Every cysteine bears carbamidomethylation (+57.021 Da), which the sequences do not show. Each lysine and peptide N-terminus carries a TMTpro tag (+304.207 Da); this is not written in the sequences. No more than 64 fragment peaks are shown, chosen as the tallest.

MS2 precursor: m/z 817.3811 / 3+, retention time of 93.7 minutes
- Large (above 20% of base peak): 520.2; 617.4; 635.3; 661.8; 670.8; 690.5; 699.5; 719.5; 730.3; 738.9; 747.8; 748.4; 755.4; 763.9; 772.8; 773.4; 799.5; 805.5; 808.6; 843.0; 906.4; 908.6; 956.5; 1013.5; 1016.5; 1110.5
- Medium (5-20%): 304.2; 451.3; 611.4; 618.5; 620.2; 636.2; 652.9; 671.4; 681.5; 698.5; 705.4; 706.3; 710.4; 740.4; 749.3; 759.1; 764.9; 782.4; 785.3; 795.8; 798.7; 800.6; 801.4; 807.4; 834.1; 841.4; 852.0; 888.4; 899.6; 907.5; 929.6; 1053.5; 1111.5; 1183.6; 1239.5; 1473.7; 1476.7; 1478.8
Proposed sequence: TYGNTDGPETGFSAIDTDER
Probability: 99%
Elemental formula: C97[13C]7H157N25[15N]2O41; Monoisotopic mass: 2449.1206 Da; Precursor error: +0.4 ppm; Explained intensity: 69%; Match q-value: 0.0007; Measured neutral mass: 2449.121 Da
Ion assignments:
mz,ion
304.2,y2
520.2,y4
617.4,y5-H2O
618.5,y5-H2O M+1
635.3,y5
636.2,y5 M+1
661.8,b10-H2O 2+ or y12-H2O 2+
670.8,y12 2+ or b10 2+
690.5,b11-H2O 2+
699.5,b11 2+
710.4,y13-H2O 2+
719.5,y13 2+
730.3,y6-H2O
738.9,y14-H2O 2+
740.4,b4
747.8,y14 2+
748.4,y6
749.3,y6 M+1
763.9,b12-H2O 2+
772.8,b12 2+
805.5,y15 2+
807.4,b13-H2O 2+
841.4,b5
843.0,b14-H2O 2+
852.0,b14 2+
888.4,y8-H2O
899.6,b15-H2O 2+
906.4,y8
907.5,y8 M+1
908.6,b15 2+
956.5,b6
1013.5,b7
1016.5,b17 2+
1053.5,y9
1110.5,y10 or b8
1239.5,b9

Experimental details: The sample derives from Homo sapiens. Biotin-labelled proteins captured on streptavidin magnetic beads, eluted by boiling, digested, TMT labelled, peptides fractionated; LC-MS/MS on Q Exactive Orbitrap. The sample: strain: HEK293; material: streptavidin pulldown of cell lysate; extract: biotinylated proteins (BASU proximity labelling, streptavidin enrichment); mixed conditions: ZIKV sfRNA-BoxB or control RNA motif, Zika virus or mock infection. Protease used: trypsin. Setup: Q Exactive HF, CID. Fragment masses are of low resolution, good to about 0.5 m/z.